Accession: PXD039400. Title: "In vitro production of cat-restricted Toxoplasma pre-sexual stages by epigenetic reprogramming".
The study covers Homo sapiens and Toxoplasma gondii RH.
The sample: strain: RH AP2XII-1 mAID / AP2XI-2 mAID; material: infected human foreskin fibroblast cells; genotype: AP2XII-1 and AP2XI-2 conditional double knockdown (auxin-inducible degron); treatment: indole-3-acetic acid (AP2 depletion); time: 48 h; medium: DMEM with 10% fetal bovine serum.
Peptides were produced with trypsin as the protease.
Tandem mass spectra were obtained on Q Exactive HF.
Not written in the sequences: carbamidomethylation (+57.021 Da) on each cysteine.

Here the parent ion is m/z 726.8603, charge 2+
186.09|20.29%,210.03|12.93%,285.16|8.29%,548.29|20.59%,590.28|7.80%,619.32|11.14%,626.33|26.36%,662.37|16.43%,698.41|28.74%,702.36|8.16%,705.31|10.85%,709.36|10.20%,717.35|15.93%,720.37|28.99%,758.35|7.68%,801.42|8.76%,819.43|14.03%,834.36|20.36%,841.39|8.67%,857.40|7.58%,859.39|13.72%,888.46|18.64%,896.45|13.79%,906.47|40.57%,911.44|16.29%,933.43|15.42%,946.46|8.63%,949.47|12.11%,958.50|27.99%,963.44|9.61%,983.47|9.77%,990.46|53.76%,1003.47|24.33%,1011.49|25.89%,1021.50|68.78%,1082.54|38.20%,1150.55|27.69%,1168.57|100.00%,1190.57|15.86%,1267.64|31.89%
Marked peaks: y4 at 548.29, y5 +A at 619.32, y6 +T at 720.37, y8 +SV at 906.47, y9 +D at 1021.50, y10 +F at 1168.57, y11 +V at 1267.64, b2 +GQ at 186.09, b3 +V at 285.16, y6-H2O at 702.36, y8-H2O at 888.46, y10-H2O at 1150.55
Sequences that fit:
#1 GQVFDSVTAHTYK (confidence 99%)
Formula: C65H97N17O21
Explained intensity: 44%
Precursor neutral mass: 1451.706 Da